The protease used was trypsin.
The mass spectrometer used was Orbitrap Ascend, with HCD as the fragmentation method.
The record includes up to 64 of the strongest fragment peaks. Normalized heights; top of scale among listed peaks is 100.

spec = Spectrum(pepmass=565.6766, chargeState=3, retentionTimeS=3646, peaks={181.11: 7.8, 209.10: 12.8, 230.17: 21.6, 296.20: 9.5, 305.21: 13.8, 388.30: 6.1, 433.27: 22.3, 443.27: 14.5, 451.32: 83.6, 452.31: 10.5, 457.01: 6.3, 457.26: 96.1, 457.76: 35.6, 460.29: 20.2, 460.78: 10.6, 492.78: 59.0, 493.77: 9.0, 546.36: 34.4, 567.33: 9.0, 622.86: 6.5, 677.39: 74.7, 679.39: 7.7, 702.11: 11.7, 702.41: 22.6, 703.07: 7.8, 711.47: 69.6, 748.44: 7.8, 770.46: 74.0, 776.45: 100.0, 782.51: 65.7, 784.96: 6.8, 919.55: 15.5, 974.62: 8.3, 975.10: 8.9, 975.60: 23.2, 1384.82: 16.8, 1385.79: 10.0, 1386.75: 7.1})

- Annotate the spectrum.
  y1 +K[+304.2071] 451.32 | y3 +FI 711.47 | y4 +A 782.51 | y5 +H 919.55 | y5++ 460.29 | b1 +[+304.2071]-Q 433.27 | b2 +L 546.36 | b3 +M 677.39 | b4 +V 776.45 | b5++ +H 457.26 | b6++ +A 492.78 | b8++ +FI 622.86 | HA-CO internal 181.11 | HA internal 209.10 | whole tag 305.21

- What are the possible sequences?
  [+304.2071]-QLMVHAFIK[+304.2071] [99%]

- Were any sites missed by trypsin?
  The peptide contains none.

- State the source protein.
  Dual specificity mitogen-activated protein kinase kinase 1 (MAP2K1, Q02750, Homo sapiens), residues 354 to 362; the same sequence is also encoded elsewhere (other genes: 2).

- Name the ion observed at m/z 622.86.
  It is b8++ at m/z 622.86: the first 8 residues (QLMVHAFI), charge 2+.